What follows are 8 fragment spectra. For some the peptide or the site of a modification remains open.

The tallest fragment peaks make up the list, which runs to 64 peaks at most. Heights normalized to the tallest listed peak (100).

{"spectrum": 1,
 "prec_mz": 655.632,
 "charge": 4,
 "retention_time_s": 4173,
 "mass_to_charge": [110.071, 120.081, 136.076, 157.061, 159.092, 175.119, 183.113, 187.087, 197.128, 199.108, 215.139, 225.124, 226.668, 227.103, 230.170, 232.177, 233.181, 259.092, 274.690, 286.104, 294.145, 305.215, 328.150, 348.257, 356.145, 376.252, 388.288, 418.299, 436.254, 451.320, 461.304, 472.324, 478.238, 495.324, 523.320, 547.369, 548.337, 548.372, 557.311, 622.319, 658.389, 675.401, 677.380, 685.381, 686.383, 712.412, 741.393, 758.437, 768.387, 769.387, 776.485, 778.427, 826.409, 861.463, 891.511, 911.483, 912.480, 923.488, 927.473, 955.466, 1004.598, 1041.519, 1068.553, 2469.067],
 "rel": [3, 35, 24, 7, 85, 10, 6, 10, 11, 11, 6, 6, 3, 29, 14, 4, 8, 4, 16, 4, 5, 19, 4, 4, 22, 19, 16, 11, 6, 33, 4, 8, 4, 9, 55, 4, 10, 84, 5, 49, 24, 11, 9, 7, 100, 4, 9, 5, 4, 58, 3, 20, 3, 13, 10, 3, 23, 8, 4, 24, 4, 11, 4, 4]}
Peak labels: 451.32: y(1)+, 548.37: y(2)+, 274.69: y(2)++, 776.49: y(8)++, 436.25: b(1)+, 622.32: b(3)+, 769.39: b(4)+, 955.47: b(5)+, 1068.55: b(6)+, 923.49: b(10)++, 741.39: a(4)+, 927.47: a(5)+, 677.38: internal EK[+304.2071]D, 778.43: internal TEK[+304.2071]D, 120.08: immonium F, 159.09: immonium W, 305.22: tag ion
Top candidate: [+304.2071]-MADFWLTEK[+304.2071]DLIPK[+304.2071]
Probability correct: 0.99

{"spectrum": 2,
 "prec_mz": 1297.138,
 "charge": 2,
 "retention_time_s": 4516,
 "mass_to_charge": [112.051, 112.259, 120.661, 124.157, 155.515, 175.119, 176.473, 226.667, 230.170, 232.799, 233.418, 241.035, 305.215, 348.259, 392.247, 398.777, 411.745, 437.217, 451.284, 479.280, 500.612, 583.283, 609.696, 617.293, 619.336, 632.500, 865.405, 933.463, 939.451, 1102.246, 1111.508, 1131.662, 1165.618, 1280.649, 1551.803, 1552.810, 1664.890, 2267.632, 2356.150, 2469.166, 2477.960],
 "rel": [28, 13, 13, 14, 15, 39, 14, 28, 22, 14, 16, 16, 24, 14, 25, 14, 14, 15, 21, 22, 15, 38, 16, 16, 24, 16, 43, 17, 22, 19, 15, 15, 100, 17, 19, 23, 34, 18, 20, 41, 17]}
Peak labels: 175.12: y(1)+, 583.28: y(5)+, 939.45: y(8)+, 1165.62: y(10)+, 1280.65: y(11)+, 1551.80: y(14)+, 1664.89: y(15)+, 392.25: b(1)+, 479.28: b(2)+, 865.41: b(6)-CH4SO+, 1111.51: b(8)-H2O+, 451.28: a(2)+, 305.22: tag ion, 1552.81: y(14)+ isotope
Top candidate: [+304.2071]-SSMGM[+15.9949]DISAIDLINIESFSSR
Probability correct: 0.70
Other contenders: [+304.2071]-SSM[+15.9949]GMDISAIDLINIESFSSR (0.20)

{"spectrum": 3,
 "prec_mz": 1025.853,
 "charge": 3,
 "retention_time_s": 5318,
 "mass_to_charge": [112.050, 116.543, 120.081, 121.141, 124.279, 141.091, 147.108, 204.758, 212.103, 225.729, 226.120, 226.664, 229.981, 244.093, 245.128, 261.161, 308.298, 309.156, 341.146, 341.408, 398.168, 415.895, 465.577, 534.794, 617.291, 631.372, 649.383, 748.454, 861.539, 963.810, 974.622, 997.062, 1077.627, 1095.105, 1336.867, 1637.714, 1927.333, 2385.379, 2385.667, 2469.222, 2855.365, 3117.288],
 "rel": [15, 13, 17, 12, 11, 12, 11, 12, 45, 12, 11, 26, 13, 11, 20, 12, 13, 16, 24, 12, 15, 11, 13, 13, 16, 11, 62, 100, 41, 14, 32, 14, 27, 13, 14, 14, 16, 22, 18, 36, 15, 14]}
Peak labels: 649.38: b(4)+, 748.45: b(5)+, 861.54: b(6)+, 974.62: b(7)+, 1077.63: b(8)+, 631.37: b(4)-H2O+, 309.16: internal PNP, 341.15: internal PQD, 398.17: internal PQDG, 120.08: immonium F
Top candidate: [+304.2071]-GTSVVLICPQDGMEAIPNPFIQQQDA
Probability correct: 0.60

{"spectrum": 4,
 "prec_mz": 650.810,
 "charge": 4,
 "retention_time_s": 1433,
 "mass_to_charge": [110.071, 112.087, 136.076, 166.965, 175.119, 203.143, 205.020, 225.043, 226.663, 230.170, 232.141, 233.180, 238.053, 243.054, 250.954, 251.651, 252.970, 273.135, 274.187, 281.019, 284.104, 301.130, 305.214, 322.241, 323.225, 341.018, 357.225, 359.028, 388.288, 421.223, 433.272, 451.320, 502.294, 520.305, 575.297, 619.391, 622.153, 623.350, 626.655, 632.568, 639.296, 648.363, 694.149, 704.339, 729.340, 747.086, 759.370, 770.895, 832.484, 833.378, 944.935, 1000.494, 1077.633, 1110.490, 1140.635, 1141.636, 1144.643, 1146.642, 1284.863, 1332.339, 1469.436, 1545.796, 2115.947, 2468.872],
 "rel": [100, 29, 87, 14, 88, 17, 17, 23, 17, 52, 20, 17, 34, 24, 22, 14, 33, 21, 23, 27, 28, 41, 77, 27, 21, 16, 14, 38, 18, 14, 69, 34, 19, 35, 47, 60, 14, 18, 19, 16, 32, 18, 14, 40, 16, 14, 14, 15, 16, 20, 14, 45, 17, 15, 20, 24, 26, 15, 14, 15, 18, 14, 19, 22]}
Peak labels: 175.12: y(1)+, 274.19: y(2)+, 421.22: y(3)+, 639.30: y(5)+, 433.27: b(1)+, 520.31: b(2)+, 648.36: b(3)+, 770.90: b(10)++, 357.23: y(3)-CH4SO+, 575.30: y(5)-CH4SO+, 704.34: y(6)-CH4SO+, 833.38: y(7)-CH4SO+, 1110.49: y(9)-CH4SO+, 502.29: b(2)-H2O+, 110.07: immonium H, 112.09: immonium R-NH3, 136.08: immonium Y, 305.21: tag ion
Top candidate: [+304.2071]-QSQEDQHRINYEESMM[+15.9949]VR
Probability correct: 0.80
Other contenders: [+304.2071]-QSQEDQHRINYEESM[+15.9949]MVR (0.10)

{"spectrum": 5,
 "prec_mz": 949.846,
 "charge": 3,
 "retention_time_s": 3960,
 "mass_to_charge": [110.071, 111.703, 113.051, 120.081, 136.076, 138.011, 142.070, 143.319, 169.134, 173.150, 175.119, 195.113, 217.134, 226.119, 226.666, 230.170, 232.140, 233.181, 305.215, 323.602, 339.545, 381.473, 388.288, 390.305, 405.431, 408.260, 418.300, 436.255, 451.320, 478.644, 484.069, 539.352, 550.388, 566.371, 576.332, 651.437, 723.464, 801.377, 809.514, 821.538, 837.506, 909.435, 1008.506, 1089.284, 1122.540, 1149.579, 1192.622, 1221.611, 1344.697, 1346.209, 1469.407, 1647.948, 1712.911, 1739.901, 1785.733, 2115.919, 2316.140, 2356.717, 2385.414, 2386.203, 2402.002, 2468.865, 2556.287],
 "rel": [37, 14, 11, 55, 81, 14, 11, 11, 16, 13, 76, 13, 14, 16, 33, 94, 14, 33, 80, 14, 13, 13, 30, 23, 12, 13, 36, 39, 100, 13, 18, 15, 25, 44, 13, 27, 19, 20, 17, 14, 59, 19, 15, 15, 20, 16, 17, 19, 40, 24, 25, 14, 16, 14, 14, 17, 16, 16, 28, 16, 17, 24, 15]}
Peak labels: 451.32: y(1)+, 550.39: y(2)+, 651.44: y(3)+, 821.54: y(5)+, 436.26: b(1)+, 909.44: b(5)+, 1008.51: b(6)+, 1122.54: b(7)+, 1221.61: b(8)+, 1149.58: b(17)++, 408.26: a(1)+, 120.08: immonium F, 305.22: tag ion
Top candidate: [+304.2071]-MSQEEVNVFRLEMEGITVK[+304.2071]
Probability correct: 0.99

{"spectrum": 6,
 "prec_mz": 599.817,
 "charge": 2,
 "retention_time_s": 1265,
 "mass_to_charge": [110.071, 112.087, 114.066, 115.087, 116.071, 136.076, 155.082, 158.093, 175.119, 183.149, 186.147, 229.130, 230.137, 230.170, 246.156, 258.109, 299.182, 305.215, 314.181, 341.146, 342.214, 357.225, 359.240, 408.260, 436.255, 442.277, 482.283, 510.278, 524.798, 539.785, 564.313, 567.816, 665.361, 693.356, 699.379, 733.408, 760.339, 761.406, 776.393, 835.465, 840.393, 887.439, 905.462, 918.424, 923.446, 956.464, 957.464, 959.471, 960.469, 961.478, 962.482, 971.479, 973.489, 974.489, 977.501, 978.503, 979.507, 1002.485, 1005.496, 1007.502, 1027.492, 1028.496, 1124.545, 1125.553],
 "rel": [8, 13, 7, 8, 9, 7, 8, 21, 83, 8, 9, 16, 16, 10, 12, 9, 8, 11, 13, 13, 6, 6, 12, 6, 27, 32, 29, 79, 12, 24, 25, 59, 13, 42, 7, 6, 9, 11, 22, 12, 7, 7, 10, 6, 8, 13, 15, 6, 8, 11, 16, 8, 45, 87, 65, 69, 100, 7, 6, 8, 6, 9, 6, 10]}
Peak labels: 175.12: y(1)+, 246.16: y(2)+, 359.24: y(3)+, 436.26: b(1)+, 564.31: b(2)+, 693.36: b(3)+, 840.39: b(4)+, 158.09: y(1)-NH3+, 229.13: y(2)-NH3+, 342.21: y(3)-NH3+, 442.28: y(4)-CH4SO+, 699.38: y(6)-CH4SO+, 776.39: b(4)-CH4SO+, 408.26: a(1)+, 665.36: a(3)+, 567.82: precursor-CH4SO++, 112.09: immonium R-NH3, 305.22: tag ion
Top candidate: [+304.2071]-MQEM[+15.9949]IAR
Probability correct: 0.99

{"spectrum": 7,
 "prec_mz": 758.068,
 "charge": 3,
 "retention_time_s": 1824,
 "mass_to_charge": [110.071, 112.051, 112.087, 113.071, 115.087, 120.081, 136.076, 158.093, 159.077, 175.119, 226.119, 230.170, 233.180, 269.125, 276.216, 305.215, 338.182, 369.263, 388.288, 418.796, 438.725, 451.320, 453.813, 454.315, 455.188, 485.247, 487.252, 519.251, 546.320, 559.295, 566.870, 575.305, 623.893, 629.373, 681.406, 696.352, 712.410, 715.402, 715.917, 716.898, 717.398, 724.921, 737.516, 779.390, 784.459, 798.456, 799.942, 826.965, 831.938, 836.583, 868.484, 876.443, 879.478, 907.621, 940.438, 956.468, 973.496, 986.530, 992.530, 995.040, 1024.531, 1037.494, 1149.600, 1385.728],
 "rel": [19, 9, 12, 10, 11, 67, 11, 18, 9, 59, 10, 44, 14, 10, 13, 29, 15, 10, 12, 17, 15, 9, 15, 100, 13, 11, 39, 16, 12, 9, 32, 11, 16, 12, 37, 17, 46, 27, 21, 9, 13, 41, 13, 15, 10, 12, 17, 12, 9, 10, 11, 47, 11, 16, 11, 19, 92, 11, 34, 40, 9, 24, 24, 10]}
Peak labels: 175.12: y(1)+, 629.37: y(6)+, 831.94: y(15)++, 158.09: y(1)-NH3+, 712.41: y(7)-CH4SO+, 1149.60: y(11)-CH4SO+, 799.94: y(15)-CH4SO++, 546.32: b(3)-CH4SO+, 112.09: immonium R-NH3, 305.22: tag ion
Top candidate: [+304.2071]-M[+15.9949]GTPVPRPPQDM[+15.9949]GQIGVR
Probability correct: 0.60

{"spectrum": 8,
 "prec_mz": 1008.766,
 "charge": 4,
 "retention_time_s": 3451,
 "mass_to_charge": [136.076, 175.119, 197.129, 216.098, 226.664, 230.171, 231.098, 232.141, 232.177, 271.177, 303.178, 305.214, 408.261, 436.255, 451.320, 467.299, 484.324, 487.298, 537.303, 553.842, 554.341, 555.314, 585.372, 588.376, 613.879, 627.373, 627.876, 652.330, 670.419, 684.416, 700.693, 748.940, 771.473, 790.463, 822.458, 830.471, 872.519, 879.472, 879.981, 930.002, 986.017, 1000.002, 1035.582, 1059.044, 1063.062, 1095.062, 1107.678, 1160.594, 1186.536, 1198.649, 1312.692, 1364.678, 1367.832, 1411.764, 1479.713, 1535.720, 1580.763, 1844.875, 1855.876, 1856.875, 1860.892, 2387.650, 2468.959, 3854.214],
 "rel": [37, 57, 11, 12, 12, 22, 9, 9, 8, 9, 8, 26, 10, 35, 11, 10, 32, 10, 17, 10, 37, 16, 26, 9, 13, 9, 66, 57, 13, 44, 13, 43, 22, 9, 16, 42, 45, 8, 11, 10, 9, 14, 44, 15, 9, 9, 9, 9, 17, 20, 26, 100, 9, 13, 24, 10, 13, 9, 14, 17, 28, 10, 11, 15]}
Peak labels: 175.12: y(1)+, 484.32: y(4)+, 585.37: y(5)+, 771.47: y(7)+, 872.52: y(8)+, 1035.58: y(9)+, 1198.65: y(10)+, 1312.69: y(11)+, 1411.76: y(12)+, 1107.68: b(5)+, 554.34: b(5)++, 627.88: b(6)++, 1367.83: b(7)+, 684.42: b(7)++, 748.94: b(8)++, 822.46: b(9)++, 879.47: b(10)++, 930.00: b(11)++, 1059.04: b(13)++, 1580.76: b(22)++, 271.18: y(2)-NH3+, 467.30: y(4)-NH3+, 986.02: b(12)-NH3++, 197.13: internal PV, 216.10: internal NT, 231.10: internal TE, 136.08: immonium Y, 305.21: tag ion, 879.98: b(10)++ isotope
Top candidate: [+304.2071]-GK[+304.2071]NQAFIEM[+15.9949]NTEEAANTM[+15.9949]VNYYTSVTPVLR
Probability correct: 0.99

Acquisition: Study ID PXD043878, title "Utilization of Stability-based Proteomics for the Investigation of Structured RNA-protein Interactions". Biological source: Homo sapiens. The sample: strain: LNCaP; material: nuclear lysate. Proteins were proteolysed with trypsin. Instrument used: Orbitrap Exploris 480. Fragmentation used: HCD.